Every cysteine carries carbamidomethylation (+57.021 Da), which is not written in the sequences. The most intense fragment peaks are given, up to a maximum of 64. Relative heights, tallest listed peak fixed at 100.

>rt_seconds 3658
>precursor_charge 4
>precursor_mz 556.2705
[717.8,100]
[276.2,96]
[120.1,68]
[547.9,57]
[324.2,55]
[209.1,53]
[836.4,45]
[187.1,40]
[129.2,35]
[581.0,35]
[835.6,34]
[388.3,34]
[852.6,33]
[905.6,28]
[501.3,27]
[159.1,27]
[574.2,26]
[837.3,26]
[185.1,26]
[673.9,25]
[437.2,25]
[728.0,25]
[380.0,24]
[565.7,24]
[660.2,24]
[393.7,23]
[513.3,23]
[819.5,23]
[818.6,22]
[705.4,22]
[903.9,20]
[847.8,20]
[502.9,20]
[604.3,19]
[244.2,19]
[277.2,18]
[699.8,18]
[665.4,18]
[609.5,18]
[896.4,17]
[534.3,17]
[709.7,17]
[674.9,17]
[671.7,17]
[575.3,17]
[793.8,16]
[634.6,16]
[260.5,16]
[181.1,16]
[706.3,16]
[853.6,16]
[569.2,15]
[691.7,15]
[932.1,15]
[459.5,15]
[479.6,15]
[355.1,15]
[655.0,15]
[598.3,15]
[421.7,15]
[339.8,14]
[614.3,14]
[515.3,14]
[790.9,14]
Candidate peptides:
1. EPDADGGFSWEKTDLADKLK, firm
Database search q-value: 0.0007
Species: Methylorubrum extorquens
Order taken from the database: E1-A4, E11-L15, A16-D17, K18-K20
Assigned peaks:
120.1: immonium F
129.2: y1-H2O
159.1: immonium W
209.1: b2-H2O
324.2: b3-H2O
388.3: y3
574.2: y5
581.0: y10++
660.2: b12++ or y18-H2O+++
673.9: y11++
717.8: y12++
790.9: y13++
819.5: y14++
847.8: y15++
905.6: y16++

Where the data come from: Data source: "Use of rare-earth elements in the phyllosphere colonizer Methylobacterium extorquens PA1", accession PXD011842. Origin (species): Methylorubrum extorquens PA1. Sample conditions: strain: PA1; material: bacterial cells. The peptides come from proteins digested with trypsin. Instrument: Orbitrap Fusion; fragmentation: HCD. Fragment tolerance: 0.5 m/z.